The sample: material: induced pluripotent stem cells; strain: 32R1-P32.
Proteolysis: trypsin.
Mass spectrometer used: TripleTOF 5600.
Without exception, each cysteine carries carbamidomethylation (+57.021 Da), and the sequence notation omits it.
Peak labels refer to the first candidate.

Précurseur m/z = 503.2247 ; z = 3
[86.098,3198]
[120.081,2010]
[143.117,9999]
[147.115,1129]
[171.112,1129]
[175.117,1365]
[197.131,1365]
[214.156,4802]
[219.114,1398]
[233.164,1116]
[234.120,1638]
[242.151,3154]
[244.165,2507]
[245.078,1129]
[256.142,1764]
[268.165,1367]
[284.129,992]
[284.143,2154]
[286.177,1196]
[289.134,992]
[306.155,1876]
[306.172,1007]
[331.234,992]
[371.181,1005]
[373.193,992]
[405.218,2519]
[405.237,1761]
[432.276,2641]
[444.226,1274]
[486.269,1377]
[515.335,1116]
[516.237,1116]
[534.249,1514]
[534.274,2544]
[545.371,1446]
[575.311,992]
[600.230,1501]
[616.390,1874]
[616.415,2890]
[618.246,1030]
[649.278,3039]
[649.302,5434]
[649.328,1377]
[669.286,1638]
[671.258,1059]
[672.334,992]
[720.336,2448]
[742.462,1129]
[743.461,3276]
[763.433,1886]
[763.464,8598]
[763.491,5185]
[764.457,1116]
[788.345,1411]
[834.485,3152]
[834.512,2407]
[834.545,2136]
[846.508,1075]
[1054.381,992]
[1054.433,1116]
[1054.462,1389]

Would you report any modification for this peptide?
No modifications to list.

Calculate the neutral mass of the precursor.
It is 1506.652 Da, since (m/z − 1.00728) × 3 gives that value.

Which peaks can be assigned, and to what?
y1 +R: 175.117
y2 +M: 306.155
y4 +EV: 534.274
y5 +D: 649.302
y6 +A: 720.336
y9 +SCS: 1054.433
y11(2+) +PW: 669.286
b2 +GL: 171.112
b3 +P: 268.165
b7: 788.345
y2-17: 289.134
a2: 143.117
imm(L/I): 86.098

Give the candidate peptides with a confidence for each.
GLPWSCSADEVMR
Confidence: 99%

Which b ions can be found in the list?
b2, b3 and b7.

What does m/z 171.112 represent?
Identity of m/z 171.112: b2 - the first 2 residues (GL), charge 1+.